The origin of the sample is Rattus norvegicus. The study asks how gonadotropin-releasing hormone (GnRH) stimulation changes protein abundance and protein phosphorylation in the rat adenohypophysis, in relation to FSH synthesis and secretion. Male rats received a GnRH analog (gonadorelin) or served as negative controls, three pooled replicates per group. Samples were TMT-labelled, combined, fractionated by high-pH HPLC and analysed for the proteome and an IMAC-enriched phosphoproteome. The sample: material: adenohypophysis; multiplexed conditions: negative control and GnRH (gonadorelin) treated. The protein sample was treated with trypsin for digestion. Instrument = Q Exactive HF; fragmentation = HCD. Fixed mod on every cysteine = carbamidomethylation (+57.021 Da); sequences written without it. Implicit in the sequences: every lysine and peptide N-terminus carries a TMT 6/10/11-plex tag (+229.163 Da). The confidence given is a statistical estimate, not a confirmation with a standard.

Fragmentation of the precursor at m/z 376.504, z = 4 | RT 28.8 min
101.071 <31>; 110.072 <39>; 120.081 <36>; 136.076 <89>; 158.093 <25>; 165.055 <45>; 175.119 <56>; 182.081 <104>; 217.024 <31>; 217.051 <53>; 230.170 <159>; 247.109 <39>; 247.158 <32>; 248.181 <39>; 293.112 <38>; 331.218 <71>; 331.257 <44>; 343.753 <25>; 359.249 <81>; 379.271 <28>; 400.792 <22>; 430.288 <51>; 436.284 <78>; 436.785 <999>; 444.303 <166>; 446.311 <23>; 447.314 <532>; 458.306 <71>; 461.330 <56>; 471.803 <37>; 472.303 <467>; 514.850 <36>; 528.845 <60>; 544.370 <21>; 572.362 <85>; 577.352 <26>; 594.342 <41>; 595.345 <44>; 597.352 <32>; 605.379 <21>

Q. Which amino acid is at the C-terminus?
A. K = lysine.

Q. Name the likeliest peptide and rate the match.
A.
#1 KVADALAK, 90%

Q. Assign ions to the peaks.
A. [(230.170, "intact tag"), (343.753, "b2^2+"), (359.249, "y1-NH3"), (379.271, "b3^2+"), (430.288, "y2-NH3"), (436.785, "b4^2+"), (447.314, "y2"), (472.303, "b5^2+"), (528.845, "b6^2+")]

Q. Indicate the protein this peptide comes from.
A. Hemoglobin subunit alpha-1/2 (Hba1, P01946), residues 62 to 69 (other genes whose proteins hold it: 4).

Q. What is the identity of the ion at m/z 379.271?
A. m/z 379.271 is b3^2+: the first 3 residues (KVA), charge 2+.